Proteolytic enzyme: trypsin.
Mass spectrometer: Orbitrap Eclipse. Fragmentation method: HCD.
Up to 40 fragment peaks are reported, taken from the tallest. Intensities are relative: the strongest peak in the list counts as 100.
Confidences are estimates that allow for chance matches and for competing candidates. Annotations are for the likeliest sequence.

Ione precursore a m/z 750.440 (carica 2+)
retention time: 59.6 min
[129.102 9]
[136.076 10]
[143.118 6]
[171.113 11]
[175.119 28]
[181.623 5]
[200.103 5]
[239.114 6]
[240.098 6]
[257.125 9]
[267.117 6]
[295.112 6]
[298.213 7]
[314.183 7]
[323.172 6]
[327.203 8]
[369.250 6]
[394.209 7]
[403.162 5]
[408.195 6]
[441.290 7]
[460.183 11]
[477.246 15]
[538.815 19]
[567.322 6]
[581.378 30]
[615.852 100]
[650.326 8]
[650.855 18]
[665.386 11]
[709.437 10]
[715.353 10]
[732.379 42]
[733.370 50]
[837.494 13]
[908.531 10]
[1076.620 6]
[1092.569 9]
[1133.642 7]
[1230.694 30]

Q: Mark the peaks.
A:
- a2+, 143.118
- b2+, 171.113
- y1+, 175.119
- internal-AQ, 200.103
- internal-QQ, 257.125
- internal-QPP, 323.172
- internal-PGPAA, 394.209
- y10++, 538.815
- y11++, 567.322
- y5+, 581.378
- y12++, 615.852
- y13++, 665.386
- y6+, 709.437
- y7+, 837.494
- y8+, 908.531
- y10+, 1076.620
- y11+, 1133.642
- y12+, 1230.694

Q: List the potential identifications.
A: GIVPGPAAQQPPVIR
Probability correct: 99%

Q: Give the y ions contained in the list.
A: y1, y5, y6, y7, y8, y10, y11, y12 and y13.